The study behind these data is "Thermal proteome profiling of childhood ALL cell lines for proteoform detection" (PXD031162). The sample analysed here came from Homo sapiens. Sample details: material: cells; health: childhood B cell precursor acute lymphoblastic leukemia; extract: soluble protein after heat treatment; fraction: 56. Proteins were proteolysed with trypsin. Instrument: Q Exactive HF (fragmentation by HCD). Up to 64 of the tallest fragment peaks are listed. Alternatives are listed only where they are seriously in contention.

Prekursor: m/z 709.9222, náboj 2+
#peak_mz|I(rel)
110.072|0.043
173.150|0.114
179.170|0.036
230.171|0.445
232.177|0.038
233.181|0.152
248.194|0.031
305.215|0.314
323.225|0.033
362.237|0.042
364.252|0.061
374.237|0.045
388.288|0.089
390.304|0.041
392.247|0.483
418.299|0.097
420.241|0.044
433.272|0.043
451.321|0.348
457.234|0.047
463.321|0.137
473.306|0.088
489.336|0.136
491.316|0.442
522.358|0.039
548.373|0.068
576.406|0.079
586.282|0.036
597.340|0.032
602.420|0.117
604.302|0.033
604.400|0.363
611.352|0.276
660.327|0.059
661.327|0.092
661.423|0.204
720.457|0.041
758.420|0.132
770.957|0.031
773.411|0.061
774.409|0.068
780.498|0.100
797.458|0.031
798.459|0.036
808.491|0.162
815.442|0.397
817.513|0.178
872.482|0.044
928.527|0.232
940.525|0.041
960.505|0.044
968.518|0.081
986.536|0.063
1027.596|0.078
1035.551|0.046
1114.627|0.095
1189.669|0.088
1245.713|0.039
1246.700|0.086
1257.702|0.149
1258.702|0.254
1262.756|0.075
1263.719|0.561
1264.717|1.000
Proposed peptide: [+304.2071]-SVLGFC[+57.0215]K[+304.2071]
ID confidence: 99%
Modifications: a TMTpro tag on the N-terminus, carbamidomethylation on C6 and a TMTpro tag on K7
Molecular formula: C52[13C]14H109N11[15N]4O16S
Calculated mass: 1417.8249 Da
Matched intensity: 45%
Bond coverage: 6 of 6
Protein's organism: Homo sapiens
Observed mass: 1417.830 Da
Order not shown by the fragments: none
Assigned peaks:
- 305.215: whole tag
- 364.252: a1
- 392.247: b1
- 451.321: y1
- 463.321: a2
- 473.306: b2-H2O
- 491.316: b2
- 576.406: a3
- 604.400: b3
- 611.352: y2
- 661.423: b4
- 758.420: y3
- 780.498: a5
- 808.491: b5
- 815.442: y4
- 928.527: y5
- 940.525: a6
- 968.518: b6
- 1027.596: y6